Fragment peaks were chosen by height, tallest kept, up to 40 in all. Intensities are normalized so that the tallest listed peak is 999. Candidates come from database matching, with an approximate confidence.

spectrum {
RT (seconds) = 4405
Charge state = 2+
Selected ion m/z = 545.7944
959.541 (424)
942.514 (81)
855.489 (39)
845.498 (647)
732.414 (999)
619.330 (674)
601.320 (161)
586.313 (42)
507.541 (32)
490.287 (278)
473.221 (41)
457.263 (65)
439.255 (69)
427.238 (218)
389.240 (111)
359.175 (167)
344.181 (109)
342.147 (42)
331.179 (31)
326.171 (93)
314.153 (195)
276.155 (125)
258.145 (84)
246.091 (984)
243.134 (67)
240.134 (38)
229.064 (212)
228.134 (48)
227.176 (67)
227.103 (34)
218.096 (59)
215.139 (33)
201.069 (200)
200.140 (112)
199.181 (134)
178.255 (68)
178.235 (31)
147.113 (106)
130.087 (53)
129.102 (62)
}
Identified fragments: 147.113 = y1 +K, 276.155 = y2 +E, 389.240 = y3 +L, 490.287 = y4 +T, 619.330 = y5 +E, 732.414 = y6 +I, 845.498 = y7 +I, 959.541 = y8 +N, 246.091 = b2 +MN, 359.175 = b3 +I, 129.102 = y1-H2O, 130.087 = y1-NH3, 258.145 = y2-H2O, 601.320 = y5-H2O, 942.514 = y8-NH3, 229.064 = b2-NH3, 342.147 = b3-NH3, 218.096 = a2, 331.179 = a3, 199.181 = int(II-CO), 200.140 = int(NI-CO), 215.139 = int(TL), 227.176 = int(II), 228.134 = int(NI), 243.134 = int(IE), 326.171 = int(IET-H2O), 344.181 = int(IET), 457.263 = int(IIET), 473.221 = int(ETLE)
Top candidate: MNIIETLEK
Match probability: 0.99
Modifications: none | Chemical formula: C47H83N11O16S | Calculated mass: 1089.5740 Da | Precursor error: +0.2 ppm | Precursor neutral mass: 1089.574 Da | Order not fixed by the main ion series: none

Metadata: Taxonomy: Moorella thermoacetica ATCC 39073. The sample: strain: ATCC 39073. Enzymatic digestion was performed using trypsin. Fragmentation by HCD; spectra measured on Orbitrap Fusion Lumos.